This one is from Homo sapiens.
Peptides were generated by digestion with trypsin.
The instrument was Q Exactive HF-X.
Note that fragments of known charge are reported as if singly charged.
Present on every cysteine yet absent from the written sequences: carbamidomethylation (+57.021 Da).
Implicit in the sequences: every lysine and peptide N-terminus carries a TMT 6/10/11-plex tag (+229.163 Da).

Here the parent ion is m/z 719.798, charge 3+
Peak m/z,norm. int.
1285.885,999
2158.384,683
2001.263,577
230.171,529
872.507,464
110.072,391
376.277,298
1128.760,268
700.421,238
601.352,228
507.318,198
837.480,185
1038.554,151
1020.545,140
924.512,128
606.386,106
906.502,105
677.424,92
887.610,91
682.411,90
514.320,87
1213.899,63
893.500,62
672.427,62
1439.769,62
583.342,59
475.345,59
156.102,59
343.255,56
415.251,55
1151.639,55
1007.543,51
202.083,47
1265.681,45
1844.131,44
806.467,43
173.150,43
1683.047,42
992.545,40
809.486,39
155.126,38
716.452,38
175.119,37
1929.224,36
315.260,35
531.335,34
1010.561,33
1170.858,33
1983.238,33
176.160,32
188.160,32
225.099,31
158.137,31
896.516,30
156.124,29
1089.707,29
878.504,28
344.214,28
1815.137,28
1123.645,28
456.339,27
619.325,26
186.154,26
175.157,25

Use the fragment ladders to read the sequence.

The precursor appears at m/z 719.798 with charge 3+; its neutral mass is 2156.372 Da.

y fragments, read from the C-terminus, starting with one water and one proton (19.018):
y1 376.277: +357.259 = K(+229.16)
y2 475.345: +99.068 = V
y? 872.507: +397.162 = a stretch that the mass alone does not identify
y? 1815.137: +942.630 = a stretch that the mass alone does not identify
End of the y ladder to MH+: 342.24 = L/I with the terminal +229.16

Take a proton (1.007) as the start and read the b series from the N-terminus:
b1 343.255: +342.248 = L/I with the terminal +229.16
b2 456.339: +113.084 = L/I
b4 1170.858: +714.519 = a mass that would fit K(+229.16) + K(+229.16)
b5 1285.885: +115.027 = D
b? 1683.047: +397.162 = a stretch that the mass alone does not identify
Taking water and the last b ion from MH+ leaves 456.32 = a gap, perhaps K(+229.16) + V

The steps fix LL[gap 714.519]D[gap 397.162]VK, where a mass stands for residues that they leave open. Mass does not tell L from I, so L stands for either.

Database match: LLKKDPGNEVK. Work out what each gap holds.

714.519: K[+229.1629]K[+229.1629], 714.516 by calculation
397.162: PGNE, 397.160 by calculation
The whole peptide comes to 2156.370 Da, against 2156.372 measured.

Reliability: very high, 99%
Marked peaks: y1 376.277; y2 475.345; y6 872.507; y10 1815.137; b1 343.255; b2 456.339; b4 1170.858; b5 1285.885; b9 1683.047; y4-H2O 700.421; a1 315.260; tag ion 230.171